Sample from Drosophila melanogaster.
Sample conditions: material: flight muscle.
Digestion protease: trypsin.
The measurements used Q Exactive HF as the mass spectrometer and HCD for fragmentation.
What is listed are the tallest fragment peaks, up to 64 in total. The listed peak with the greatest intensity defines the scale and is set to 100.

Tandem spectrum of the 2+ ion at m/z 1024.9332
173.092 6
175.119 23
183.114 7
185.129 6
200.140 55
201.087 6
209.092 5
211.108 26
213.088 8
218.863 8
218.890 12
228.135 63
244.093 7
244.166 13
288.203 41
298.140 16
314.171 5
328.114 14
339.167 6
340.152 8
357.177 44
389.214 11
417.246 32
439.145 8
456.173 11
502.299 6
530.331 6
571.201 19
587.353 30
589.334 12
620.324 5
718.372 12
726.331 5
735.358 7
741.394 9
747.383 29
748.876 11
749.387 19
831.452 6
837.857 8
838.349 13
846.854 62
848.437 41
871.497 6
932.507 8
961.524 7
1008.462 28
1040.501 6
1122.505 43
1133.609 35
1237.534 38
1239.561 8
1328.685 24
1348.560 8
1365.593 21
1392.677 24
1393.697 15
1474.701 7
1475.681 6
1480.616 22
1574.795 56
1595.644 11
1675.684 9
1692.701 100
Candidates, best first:
- NLEPDDQDNC(cam)TC(cam)GLELR | firm, 99%
Precursor mass error: -2.8 ppm; Intensity explained: 66%; Cleavages seen: 15 of 16; Protein: Ryanodine receptor (RyR, Q24498); Species: Drosophila melanogaster; Stretches of unproven order: N1-L2
Peak annotations: y(14) = 1692.701; b(2) = 228.135; y(14)^2+ = 846.854; a(2) = 200.140; b(3) = 357.177; y(9) = 1122.505; y(7) = 848.437; y(2) = 288.203; y(10) = 1237.534; y(3) = 417.246; y(5) = 587.353; y(6) = 747.383; y(8) = 1008.462; b(2)-NH3 = 211.108; y(1) = 175.119; y(12) = 1480.616; y(11) = 1365.593; int(PDDQD) = 571.201; int(PDD) = 328.114; y(13) = 1595.644; int(PDDQ) = 456.173; y(14)-NH3 = 1675.684; b(3)-NH3 = 340.152; y(11)-NH3 = 1348.560; int(PD) = 213.088; int(DQ) = 244.093; y(4) = 530.331; b(3)-H2O = 339.167